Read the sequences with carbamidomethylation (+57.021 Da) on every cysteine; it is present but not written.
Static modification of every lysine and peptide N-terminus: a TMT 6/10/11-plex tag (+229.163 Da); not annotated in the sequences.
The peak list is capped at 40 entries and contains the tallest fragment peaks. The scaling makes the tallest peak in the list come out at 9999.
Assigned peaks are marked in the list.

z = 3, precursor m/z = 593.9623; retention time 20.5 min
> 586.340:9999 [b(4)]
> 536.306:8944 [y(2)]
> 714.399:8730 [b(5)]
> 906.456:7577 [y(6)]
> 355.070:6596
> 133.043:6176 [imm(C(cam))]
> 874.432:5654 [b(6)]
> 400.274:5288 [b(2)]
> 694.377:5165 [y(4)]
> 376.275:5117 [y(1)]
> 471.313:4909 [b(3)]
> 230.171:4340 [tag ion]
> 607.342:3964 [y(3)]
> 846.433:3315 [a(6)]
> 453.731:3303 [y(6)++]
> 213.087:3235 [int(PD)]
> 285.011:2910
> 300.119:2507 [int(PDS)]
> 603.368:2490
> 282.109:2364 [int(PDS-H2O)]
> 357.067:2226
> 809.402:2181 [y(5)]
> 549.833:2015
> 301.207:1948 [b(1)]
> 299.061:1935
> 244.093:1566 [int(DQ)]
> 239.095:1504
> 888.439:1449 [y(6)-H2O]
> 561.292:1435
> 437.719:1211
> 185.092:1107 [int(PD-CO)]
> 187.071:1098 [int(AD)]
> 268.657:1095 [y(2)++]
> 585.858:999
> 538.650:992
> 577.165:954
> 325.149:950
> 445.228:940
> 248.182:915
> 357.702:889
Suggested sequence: AVADQCPDSACK (99%)
Modifications: only the fixed ones
Formula: C67[13C]8H124N18[15N]2O25S2
Theoretical neutral mass: 1778.8697 Da
Precursor error: -2.6 ppm
Intensity explained: 78%
Bonds covered: 11 of 11
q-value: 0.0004
Protein match: Catenin alpha-2 (Ctnna2, Q61301)
Position in protein: 761-772
Protein's organism: Mus musculus
Measured neutral mass: 1778.865 Da
Residues the ladder does not order: none

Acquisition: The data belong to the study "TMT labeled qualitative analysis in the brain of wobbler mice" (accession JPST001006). Sample organism: Mus musculus. Experimental condition: material: brain; tmt mix: wobbler and wild type; fraction: 5. For digestion, trypsin was used. Run on Q Exactive.